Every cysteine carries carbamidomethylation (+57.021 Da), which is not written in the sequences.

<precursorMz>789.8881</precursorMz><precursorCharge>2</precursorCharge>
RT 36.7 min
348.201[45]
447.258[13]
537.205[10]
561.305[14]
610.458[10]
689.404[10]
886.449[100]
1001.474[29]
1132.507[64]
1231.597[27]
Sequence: SFLVMDPNNPMSVK
Certainty: fairly confident, 90%
Modified residues: none
Explained intensity: 77%
Bond coverage: 5 of 13
Observed mass: 1577.762 Da
Order not shown by the fragments: S1-L3, P7-N9, P10-K14
Peak assignments:
447.258  b4
561.305  y5
886.449  y8
1001.474  y9
1132.507  y10
1231.597  y11

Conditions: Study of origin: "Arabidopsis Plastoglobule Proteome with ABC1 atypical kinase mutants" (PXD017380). Sample species: Arabidopsis thaliana. Experimental condition: strain: Col-0; time: 2.5 weeks growth; medium: soil, 16 hour photoperiod. Digestion protease: trypsin. The measurements were made on Q Exactive.